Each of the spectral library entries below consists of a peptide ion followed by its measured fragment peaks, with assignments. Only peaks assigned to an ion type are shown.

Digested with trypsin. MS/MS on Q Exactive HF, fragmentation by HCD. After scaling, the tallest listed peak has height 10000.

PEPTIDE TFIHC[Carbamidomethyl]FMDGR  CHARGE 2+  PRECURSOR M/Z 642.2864
120.081: 8280 immonium F
158.093: 1596 y1-NH3
175.119: 7945 y1
221.129: 9830 a2
232.141: 10000 y2
249.124: 6395 b2
625.270: 3320 y5
785.307: 9565 y6
922.363: 6990 y7
1035.450: 2743 y8
Confidence: 99%

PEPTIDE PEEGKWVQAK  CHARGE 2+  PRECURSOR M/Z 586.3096
129.102: 10000 y1-H2O
130.086: 3127 y1-NH3
147.113: 6205 y1
159.092: 1158 immonium W
199.108: 4373 a2
200.139: 851 y2-H2O
201.123: 1234 y2-NH3
218.150: 2015 y2
227.103: 3913 b2
328.197: 947 y3-H2O
329.182: 886 y3-NH3
346.211: 1082 y3
356.146: 924 b3
445.279: 1052 y4
631.357: 1377 y5
816.477: 1268 y7
945.515: 2116 y8
1074.558: 1343 y9
Confidence: 99%

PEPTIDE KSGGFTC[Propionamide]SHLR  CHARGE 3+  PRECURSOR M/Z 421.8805
120.081: 10000 immonium F
158.093: 906 y1-NH3
175.119: 8763 y1
202.083: 1102 int SGG
216.135: 686 b2
288.202: 1518 y2
425.262: 1226 y3
512.296: 2971 y4
686.341: 2546 y5
787.390: 2850 y6
Confidence: 90%